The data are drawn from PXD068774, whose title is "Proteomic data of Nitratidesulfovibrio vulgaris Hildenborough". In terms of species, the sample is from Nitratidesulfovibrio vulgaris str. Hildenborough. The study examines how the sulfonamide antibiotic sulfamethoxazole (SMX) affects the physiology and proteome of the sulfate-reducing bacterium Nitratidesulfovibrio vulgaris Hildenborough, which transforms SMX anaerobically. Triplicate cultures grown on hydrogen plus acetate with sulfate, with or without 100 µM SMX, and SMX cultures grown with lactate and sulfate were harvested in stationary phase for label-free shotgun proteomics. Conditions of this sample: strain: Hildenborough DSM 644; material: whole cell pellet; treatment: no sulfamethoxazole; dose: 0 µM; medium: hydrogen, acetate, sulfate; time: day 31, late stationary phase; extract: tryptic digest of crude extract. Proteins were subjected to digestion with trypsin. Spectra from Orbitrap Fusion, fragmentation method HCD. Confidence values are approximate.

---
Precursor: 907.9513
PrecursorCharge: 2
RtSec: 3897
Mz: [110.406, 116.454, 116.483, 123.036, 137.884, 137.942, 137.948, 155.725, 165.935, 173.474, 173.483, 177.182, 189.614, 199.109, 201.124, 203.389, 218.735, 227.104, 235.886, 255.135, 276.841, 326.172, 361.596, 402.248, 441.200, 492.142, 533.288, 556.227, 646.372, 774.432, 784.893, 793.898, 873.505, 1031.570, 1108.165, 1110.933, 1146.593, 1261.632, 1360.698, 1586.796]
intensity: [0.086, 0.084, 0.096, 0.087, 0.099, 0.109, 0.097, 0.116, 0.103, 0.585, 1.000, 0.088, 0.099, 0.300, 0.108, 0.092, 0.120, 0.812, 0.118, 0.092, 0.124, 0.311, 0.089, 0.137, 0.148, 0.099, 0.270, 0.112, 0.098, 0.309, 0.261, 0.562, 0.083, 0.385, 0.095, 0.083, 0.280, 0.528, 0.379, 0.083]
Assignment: EVPEVDDGTVQIMGVAR
Assignment confidence: 99%
Mods: none
Chemical formula: C76H127N21O28S
Calculated mass: 1813.8880 Da
Precursor mass error: +0.0 ppm
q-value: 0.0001
Taxon: Nitratidesulfovibrio vulgaris
Precursor neutral mass: 1813.888 Da
Residues whose order the peaks leave open: E1-V2, G8-T9, G14-R17
Peaks accounted for:
199.109  int(PE-CO)
201.124  a2
227.104  int(PE)
326.172  b3
402.248  y4
441.200  int(PEVD)
533.288  y5
556.227  int(PEVDD)
646.372  y6
774.432  y7
784.893  y15-H2O 2+
793.898  y15 2+
873.505  y8
1031.570  y10
1146.593  y11
1261.632  y12
1360.698  y13
1586.796  y15